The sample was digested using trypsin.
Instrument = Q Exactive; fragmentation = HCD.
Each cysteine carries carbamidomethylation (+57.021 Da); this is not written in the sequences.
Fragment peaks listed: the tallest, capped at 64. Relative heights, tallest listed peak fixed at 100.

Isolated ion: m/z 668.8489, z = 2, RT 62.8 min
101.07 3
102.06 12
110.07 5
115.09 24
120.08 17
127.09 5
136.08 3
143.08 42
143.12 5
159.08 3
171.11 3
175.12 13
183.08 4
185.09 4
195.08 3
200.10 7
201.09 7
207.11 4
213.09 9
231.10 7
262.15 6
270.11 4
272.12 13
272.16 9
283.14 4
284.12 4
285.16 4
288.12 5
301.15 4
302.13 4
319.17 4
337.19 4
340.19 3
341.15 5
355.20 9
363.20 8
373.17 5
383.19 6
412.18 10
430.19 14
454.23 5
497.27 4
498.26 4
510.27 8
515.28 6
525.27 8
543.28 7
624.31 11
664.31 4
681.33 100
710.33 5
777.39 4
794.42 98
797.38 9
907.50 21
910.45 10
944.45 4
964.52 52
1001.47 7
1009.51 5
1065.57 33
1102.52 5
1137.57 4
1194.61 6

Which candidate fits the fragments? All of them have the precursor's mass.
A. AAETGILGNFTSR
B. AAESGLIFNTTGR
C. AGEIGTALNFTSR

A

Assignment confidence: almost certain
Peak annotations:
- 102.06: imm(E)
- 115.09: a2
- 120.08: imm(F)
- 143.08: b2
- 143.12: internal-GI-CO
- 159.08: internal-TG
- 171.11: internal-GI
- 175.12: y1
- 183.08: internal-AE-H2O
- 201.09: internal-AE
- 213.09: internal-ET-H2O
- 231.10: internal-ET
- 262.15: y2
- 270.11: internal-ETG-H2O
- 272.12: b3
- 272.16: internal-TGI
- 284.12: internal-AET-H2O
- 285.16: internal-LGN
- 288.12: internal-ETG
- 302.13: internal-AET
- 363.20: y3
- 373.17: b4
- 412.18: b5-H2O
- 430.19: b5
- 510.27: y4
- 515.28: a6
- 525.27: b6-H2O
- 543.28: b6
- 624.31: y5
- 664.31: y6-NH3
- 681.33: y6
- 777.39: y7-NH3
- 794.42: y7
- 907.50: y8
- 964.52: y9
- 1065.57: y10
- 1194.61: y11